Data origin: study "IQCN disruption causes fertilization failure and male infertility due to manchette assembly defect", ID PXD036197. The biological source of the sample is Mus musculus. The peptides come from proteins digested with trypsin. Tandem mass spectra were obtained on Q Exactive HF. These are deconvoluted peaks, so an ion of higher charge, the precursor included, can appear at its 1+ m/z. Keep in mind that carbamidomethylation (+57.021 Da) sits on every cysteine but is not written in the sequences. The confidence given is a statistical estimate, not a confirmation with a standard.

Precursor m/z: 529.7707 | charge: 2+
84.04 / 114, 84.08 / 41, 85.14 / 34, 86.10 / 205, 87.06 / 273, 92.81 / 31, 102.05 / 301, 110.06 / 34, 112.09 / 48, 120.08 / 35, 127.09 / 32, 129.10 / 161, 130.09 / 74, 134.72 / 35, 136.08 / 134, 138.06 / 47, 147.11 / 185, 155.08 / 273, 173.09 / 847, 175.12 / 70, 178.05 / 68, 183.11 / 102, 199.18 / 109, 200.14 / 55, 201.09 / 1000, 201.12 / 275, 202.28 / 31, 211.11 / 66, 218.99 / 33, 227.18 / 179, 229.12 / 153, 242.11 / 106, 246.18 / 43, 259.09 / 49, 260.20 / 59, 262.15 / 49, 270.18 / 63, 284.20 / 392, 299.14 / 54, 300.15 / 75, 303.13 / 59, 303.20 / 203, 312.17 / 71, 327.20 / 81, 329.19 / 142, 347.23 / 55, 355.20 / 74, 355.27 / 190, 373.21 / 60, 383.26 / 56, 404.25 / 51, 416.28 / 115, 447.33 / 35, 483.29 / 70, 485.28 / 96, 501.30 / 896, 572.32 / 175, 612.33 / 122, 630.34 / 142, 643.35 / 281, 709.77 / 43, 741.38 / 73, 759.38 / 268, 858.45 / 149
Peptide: AEVEEPGSLK
Est. probability: 99%
Modifications: none; Elemental formula: C45H75N11O18; Precursor mass error: -2.2 ppm; Backbone bonds with an ion: 8 of 9; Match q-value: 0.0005; From protein: HDGF like 1 (Hdgfl1, Q2VPR5); Position in protein: 202-211
Fragment annotation: 84.04 is imm(E-H2O), 84.08 is imm(K-NH3), 86.10 is imm(L/I), 102.05 is imm(E), 127.09 is PG-CO internal, 129.10 is y1-H2O, 130.09 is y1-NH3, 147.11 is y1, 155.08 is PG internal, 173.09 is a2, 183.11 is SL-H2O internal, 201.09 is b2, 201.12 is SL internal, 211.11 is EV-H2O internal, 229.12 is EV internal, 242.11 is PGS internal, 259.09 is EE internal, 260.20 is y2, 300.15 is b3, 347.23 is y3, 404.25 is y4, 483.29 is y5-H2O, 501.30 is y5, 612.33 is y6-H2O, 630.34 is y6, 741.38 is y7-H2O, 759.38 is y7, 858.45 is y8